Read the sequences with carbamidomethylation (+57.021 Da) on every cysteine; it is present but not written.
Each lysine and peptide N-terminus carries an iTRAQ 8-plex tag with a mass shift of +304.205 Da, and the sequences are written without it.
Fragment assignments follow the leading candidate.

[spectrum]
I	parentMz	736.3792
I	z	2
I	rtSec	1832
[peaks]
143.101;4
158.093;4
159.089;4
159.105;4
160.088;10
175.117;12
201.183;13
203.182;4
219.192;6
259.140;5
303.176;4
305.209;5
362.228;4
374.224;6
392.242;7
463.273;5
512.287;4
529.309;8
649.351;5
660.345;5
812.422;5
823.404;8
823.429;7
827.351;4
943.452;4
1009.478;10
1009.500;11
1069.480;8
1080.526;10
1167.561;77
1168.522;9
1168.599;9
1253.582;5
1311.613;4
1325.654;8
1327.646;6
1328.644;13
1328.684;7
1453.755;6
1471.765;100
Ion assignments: 175.117 y1, 529.309 y5, 660.345 y6, 823.404 y7, 1009.500 y8, 1080.526 y9, 392.242 b1, 463.273 b2, 649.351 b3, 812.422 b4, 943.452 b5, 158.093 y1-NH3, 259.140 y2-NH3, 512.287 y5-NH3, 1471.765 p, 159.089 imm. W, 305.209 cleaved tag
Top candidate: SAWYMGPVTR (confident)
Modifications: only the fixed ones
Elemental formula: C60[13C]7H102N17[15N]O17S
Calculated monoisotopic mass: 1470.7596 Da
Precursor error: -10.7 ppm
Share of listed intensity explained: 47%
Backbone bonds with an ion: 6 of 9
Protein's organism: Mus musculus

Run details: The sample was prepared from Mus musculus. Conditions of this sample: material: cultured fibroblast cells; time: 24 h treatment; medium: DMEM with 10% fetal bovine serum; mixed in run: normal NIH-3T3 and Ras-transformed NIH-3T3 cells treated with vehicle (DMSO), geldanamycin, PU-H71 or pochoxime A. The protease here was trypsin. Acquisition was done on TripleTOF 5600.